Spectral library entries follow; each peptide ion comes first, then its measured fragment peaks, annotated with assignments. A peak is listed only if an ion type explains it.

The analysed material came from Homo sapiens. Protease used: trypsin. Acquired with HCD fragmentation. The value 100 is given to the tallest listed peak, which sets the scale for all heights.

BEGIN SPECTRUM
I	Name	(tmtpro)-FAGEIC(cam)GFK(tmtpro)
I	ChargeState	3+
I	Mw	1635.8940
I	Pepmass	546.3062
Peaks
120.081[53%] imm(F)
305.217[23%] intact tag
451.321[100%] y1
452.285[12%] b1
523.323[11%] b2
580.343[16%] b3
598.392[9%] y2
655.411[22%] y3
709.384[80%] b4
815.444[7%] y4
END SPECTRUM
Conf.: secure

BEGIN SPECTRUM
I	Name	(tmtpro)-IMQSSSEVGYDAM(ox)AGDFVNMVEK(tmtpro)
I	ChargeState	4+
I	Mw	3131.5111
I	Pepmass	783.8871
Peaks
120.081[30%] imm(F)
136.076[24%] imm(Y)
199.071[13%] internal SE-18
214.119[4%] internal VN
217.082[8%] internal SE
218.096[5%] internal NM-28
219.080[8%] internal AM(ox)
229.118[4%] internal EV
244.093[6%] internal AGD
246.090[6%] internal NM
305.215[14%] intact tag
334.107[7%] internal DAM(ox)
336.119[6%] internal GYD
345.160[4%] internal VNM
390.305[4%] a1
391.128[9%] internal M(ox)AGD
418.299[35%] b1
435.187[4%] internal VGYD
451.321[56%] y1
549.339[32%] b2
562.352[12%] y2-18
580.363[100%] y2
677.398[38%] b3
679.432[44%] y3
746.418[9%] b4-18
764.430[20%] b4
810.472[13%] y4
833.449[10%] b5-18
851.463[18%] b5
920.483[14%] b6-18
924.515[21%] y5
938.494[10%] b6
1023.585[5%] y6
1039.541[6%] a7
1049.525[7%] b7-18
1067.536[39%] b7
1166.605[16%] b8
1223.625[10%] b9
1386.689[4%] b10
END SPECTRUM
Conf.: secure